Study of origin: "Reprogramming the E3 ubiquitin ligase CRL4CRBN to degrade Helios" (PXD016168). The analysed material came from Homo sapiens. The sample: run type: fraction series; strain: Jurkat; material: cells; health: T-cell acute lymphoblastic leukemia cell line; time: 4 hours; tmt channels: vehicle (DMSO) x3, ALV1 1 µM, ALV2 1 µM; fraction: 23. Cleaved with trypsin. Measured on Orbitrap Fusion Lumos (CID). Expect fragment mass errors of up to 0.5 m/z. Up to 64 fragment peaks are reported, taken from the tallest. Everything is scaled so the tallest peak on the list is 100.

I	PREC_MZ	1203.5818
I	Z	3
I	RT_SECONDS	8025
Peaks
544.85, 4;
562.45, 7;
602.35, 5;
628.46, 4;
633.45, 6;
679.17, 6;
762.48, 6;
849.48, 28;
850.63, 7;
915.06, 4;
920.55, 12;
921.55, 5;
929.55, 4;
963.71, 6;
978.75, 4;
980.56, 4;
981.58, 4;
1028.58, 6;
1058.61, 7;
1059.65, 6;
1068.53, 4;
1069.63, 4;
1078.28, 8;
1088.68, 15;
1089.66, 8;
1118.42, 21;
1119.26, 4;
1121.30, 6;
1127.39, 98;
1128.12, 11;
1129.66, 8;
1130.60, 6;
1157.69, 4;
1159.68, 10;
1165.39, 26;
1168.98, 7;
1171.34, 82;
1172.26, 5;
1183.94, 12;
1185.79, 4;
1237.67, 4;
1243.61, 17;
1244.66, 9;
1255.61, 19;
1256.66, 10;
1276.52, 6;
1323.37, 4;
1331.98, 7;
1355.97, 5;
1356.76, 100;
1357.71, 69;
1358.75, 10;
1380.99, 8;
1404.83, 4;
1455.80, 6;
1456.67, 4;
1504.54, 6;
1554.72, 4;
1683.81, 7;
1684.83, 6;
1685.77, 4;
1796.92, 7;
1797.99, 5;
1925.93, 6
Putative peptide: (+229.16)-VEGSPTEEANLPTELQDNSLS(+79.97)PAASEAGEK(+229.16) (0.98)
PTMs: a TMT 6/10/11-plex tag on the N-terminus, phosphorylation on S21 and a TMT 6/10/11-plex tag on K30 | Chemical formula: C143[13C]8H245N36[15N]2O61P | Calculated monoisotopic mass: 3607.7184 Da | Intensity explained: 78% | Bond coverage: 17 of 29 | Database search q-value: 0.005 | Neutral mass: 3607.724 Da
Matched peaks: y9(2+) 544.85 | y3 562.45 | b4 602.35 | y10(2+) 628.46 | y4 633.45 | y5 762.48 | y6 849.48 | y6 13C 850.63 | y7 920.55 | y7 13C 921.55 | b7 929.55 | y16(2+) 963.71 | b8 1058.61 | y9 1088.68 | y9 13C 1089.66 | y19-18(2+) or y19-17(2+) 1118.42 | b19(2+) 1121.30 | y19(2+) 1127.39 | b9 1129.66 | b9 13C 1130.60 | y10-98 1157.69 | parent-98(3+) 1171.34 | y20(2+) 1183.94 | y10-18 1237.67 | b10 1243.61 | b10 13C 1244.66 | y10 1255.61 | y10 13C 1256.66 | b11 1356.76 | b11 13C 1357.71 | y26(2+) 1504.54 | b13 1554.72 | b14 1683.81 | b15 1796.92 | b15 13C 1797.99 | y16 1925.93